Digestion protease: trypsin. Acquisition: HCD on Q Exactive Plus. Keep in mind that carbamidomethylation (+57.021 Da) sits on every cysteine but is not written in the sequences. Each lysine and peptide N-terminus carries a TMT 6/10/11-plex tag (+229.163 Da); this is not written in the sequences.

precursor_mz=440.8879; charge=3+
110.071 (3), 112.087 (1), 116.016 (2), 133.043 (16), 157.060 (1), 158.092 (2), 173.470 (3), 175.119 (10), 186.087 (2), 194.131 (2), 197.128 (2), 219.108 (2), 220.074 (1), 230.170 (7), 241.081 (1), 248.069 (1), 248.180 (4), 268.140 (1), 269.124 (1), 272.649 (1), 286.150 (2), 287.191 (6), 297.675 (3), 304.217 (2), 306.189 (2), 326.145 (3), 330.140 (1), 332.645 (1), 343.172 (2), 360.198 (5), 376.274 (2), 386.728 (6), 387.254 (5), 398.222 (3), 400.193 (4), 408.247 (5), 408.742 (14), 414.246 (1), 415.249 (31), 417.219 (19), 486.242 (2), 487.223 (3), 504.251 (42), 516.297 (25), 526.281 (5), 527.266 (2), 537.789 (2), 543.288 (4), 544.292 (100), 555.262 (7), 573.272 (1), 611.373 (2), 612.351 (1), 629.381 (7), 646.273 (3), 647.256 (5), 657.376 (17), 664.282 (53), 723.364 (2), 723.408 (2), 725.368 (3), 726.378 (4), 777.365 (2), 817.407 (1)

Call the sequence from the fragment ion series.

Precursor m/z 440.8879 at 3+ works out to 1319.642 Da neutral mass.

y series (read from the C-terminus; start 19.018, water plus a proton):
y1 175.119: +156.101 = R
y3 360.198: +185.079 = a gap consistent with A + N, or G + Q
y4 417.219: +57.021 = G
y5 504.251: +87.032 = S
y6 664.282: +160.031 = C(+57.02)
y7 777.365: +113.083 = L/I
Taking the last y ion from MH+ leaves 543.28 = a gap consistent with Q + W, after taking off the terminal +229.16

Reading the b ions from the N-terminus, with a proton (1.007) as the start:
b1 287.191: +286.184 = G with the terminal +229.16
b2 415.249: +128.058 = Q
b3 544.292: +129.043 = E
b4 657.376: +113.084 = L/I
b5 817.407: +160.031 = C(+57.02)

Partial sequence: GQELCSG{185.079}R. I and L are not distinguished.

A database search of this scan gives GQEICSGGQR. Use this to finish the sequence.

GQ weighs 185.080, for the gap of 185.079.
The peptide's calculated mass is 1319.645 Da.

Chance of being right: 0.99
Matched peaks:
112.087	R-NH3 immonium
133.043	C(cam) immonium
158.092	y1-NH3
175.119	y1
186.087	int(GQ)
220.074	int(CS-CO)
230.170	whole tag
248.069	int(CS)
286.150	y2-NH3
287.191	b1
330.140	int(SGGQ)
332.645	y6++
343.172	y3-NH3
360.198	y3
387.254	a2
398.222	b2-NH3
400.193	y4-NH3
415.249	b2
417.219	y4
486.242	y5-H2O
487.223	y5-NH3
504.251	y5
516.297	a3
526.281	b3-H2O
527.266	b3-NH3
544.292	b3
629.381	a4
646.273	y6-H2O
647.256	y6-NH3
657.376	b4
664.282	y6
777.365	y7
817.407	b5